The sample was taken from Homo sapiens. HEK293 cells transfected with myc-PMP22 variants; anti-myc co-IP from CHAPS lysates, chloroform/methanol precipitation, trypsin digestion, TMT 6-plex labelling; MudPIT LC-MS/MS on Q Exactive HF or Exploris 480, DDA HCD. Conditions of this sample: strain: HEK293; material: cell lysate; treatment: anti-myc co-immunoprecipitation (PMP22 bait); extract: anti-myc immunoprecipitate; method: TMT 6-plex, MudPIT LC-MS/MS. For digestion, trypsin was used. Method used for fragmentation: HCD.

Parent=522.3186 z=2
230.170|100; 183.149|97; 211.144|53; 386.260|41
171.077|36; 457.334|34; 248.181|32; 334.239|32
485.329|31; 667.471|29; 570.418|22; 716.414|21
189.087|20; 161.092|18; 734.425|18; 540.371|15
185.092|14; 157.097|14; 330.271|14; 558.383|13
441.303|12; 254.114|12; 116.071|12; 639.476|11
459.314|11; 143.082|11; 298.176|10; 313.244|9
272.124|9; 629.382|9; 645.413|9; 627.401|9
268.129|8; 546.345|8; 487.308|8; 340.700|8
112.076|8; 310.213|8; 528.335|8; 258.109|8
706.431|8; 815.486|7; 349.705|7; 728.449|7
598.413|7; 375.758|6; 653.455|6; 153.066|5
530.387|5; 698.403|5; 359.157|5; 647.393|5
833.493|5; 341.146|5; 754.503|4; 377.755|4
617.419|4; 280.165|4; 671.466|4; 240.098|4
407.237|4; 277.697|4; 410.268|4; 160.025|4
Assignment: SPLVSPSK(tmt)
Estimated probability: 40%
Lower-ranked matches: n/a
Peak assignments: 157.097 a2, 185.092 b2, 230.170 cleaved tag, 280.165 b3-H2O, 298.176 b3, 629.382 y4-H2O, 647.393 y4, 728.449 y5-H2O